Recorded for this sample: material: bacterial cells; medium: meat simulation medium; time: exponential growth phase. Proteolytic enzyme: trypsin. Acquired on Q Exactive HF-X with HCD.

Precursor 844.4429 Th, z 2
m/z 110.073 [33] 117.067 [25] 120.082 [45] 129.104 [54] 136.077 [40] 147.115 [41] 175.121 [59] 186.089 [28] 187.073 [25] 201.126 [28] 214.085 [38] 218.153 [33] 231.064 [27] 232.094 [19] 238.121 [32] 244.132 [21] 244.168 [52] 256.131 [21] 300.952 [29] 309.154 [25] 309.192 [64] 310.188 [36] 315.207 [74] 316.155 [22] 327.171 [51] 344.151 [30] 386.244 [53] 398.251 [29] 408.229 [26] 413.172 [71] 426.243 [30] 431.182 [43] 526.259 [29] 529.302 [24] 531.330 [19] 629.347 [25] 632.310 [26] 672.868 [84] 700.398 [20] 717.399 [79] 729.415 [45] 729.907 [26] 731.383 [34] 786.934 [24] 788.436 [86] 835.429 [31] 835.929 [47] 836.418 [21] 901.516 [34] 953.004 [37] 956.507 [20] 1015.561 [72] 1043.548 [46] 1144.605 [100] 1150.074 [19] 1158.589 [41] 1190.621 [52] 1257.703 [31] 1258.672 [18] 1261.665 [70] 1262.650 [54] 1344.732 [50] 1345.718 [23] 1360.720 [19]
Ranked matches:
#1 N(deam)DISIENLAGEKIDR - secure
Elemental formula: C70H118N20O28 | Calculated mass: 1686.8424 Da | Cleavages seen: 11 of 14 | Protein: Glutamine--fructose-6-phosphate aminotransferase [isomerizing] (glmS, A0AAW9JYT9) | Location: 219-233 | Species: Carnobacterium maltaromaticum
Ion assignments:
y(1)+ 175.12
b(2)+ 231.06
a(3)+ 316.16
b(3)+ 344.15
b(4)-H2O+ 413.17
b(4)+ 431.18
b(5)-H2O+ 526.26
y(4)+ 531.33
y(11)++ 629.35
y(12)++ 672.87
y(6)+ 717.40
y(13)++ 729.42
y(14)++ 786.93
y(7)+ 788.44
p-H2O++ 835.43
p-NH3++ 835.93
y(8)+ 901.52
y(9)+ 1015.56
y(10)+ 1144.61
y(11)+ 1257.70
y(12)+ 1344.73